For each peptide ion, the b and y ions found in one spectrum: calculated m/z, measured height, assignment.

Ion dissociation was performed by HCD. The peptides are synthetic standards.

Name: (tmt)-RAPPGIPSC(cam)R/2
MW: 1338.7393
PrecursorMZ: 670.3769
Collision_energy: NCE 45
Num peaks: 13
175.1190 100 y1
335.1496 15 y2
354.7213 35 b5²⁺
386.2713 95 b1
457.3084 15 b2
459.7898 11 b7²⁺
519.2344 67 y4
689.3399 11 y6
708.4354 49 b5
786.3927 28 y7
821.5195 15 b6
883.4454 62 y8
954.4825 54 y9

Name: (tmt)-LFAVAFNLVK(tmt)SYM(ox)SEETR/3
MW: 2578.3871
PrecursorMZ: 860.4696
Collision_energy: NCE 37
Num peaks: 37
175.1190 40 y1
276.1666 100 y2
343.2543 80 b1
405.2092 21 y3
490.3227 46 b2
534.2518 12 y4
561.3598 62 b3
621.2839 15 y5
660.4282 70 b4
688.3399 5 y9²⁺
731.4653 75 b5
737.8741 4 y10²⁺
768.3193 3 y6
781.4971 50 b10²⁺
794.4161 4 y11²⁺
825.0132 23 b11²⁺
851.4376 4 y12²⁺
878.5338 29 b6
906.5449 14 b12²⁺
924.9718 4 y13²⁺
931.3826 3 y7
960.4904 7 y14²⁺
980.0626 3 b13²⁺
992.5767 41 b7
1010.0245 7 y15²⁺
1018.4146 11 y8
1023.5786 2 b14²⁺
1045.5431 7 y16²⁺
1088.0999 18 b15²⁺
1105.6608 20 b8
1119.0773 13 y17²⁺
1152.6211 9 b16²⁺
1203.1450 7 b17²⁺
1204.7291 17 b9
1375.6725 6 y9
1474.7410 2 y10
1701.8679 3 y12

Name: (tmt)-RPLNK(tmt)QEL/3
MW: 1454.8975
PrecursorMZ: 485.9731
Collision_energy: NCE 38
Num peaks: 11
132.1019 100 y1
193.6393 53 b1²⁺
386.2713 67 b1
534.3581 25 b5²⁺
535.8240 17 y7²⁺
598.3874 28 b6²⁺
662.9087 28 b7²⁺
710.4510 33 b4
746.4610 50 y4
860.5039 39 y5
1070.6407 33 y7

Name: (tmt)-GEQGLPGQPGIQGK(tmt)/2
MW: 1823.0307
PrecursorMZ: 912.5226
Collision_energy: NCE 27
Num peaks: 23
287.1917 3 b1
376.2757 9 y1
416.2343 12 b2
433.2972 19 y2
544.2928 11 b3
555.8271 3 y9²⁺
561.3558 20 y3
601.3143 19 b4
674.4398 2 y4
714.3984 100 b5
731.4613 3 y5
811.4511 3 b6
828.5141 80 y6
868.4726 6 b7
956.5726 3 y7
996.5312 55 b8
1013.5941 6 y8
1110.6469 79 y9
1150.6053 2 b10
1223.7310 3 y10
1263.6895 4 b11
1280.7524 6 y11
1391.7480 6 b12

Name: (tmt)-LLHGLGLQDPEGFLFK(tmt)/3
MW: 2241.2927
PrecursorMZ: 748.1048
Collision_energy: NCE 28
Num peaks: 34
297.2023 1 b3²⁺
325.7130 6 b4²⁺
343.2543 2 b1
376.2757 18 y1
382.2550 4 b5²⁺
410.7657 24 b6²⁺
456.3383 5 b2
467.3078 12 b7²⁺
523.3442 43 y2
531.3371 26 b8²⁺
533.8104 36 y7²⁺
588.8505 100 b9²⁺
591.3239 5 y8²⁺
593.3973 11 b3
636.4282 31 y3
650.4187 4 b4
655.3531 2 y9²⁺
701.8983 16 b11²⁺
730.4089 18 b12²⁺
740.4059 1 y11²⁺
763.5027 7 b5
783.4966 10 y4
803.9432 18 b13²⁺
820.5242 4 b6
840.5181 21 y5
860.4852 8 b14²⁺
933.6083 7 b7
934.0194 1 b15²⁺
969.5607 6 y6
1061.6669 7 b8
1066.6134 35 y7
1176.6938 20 b9
1181.6404 10 y8
1309.6990 2 y9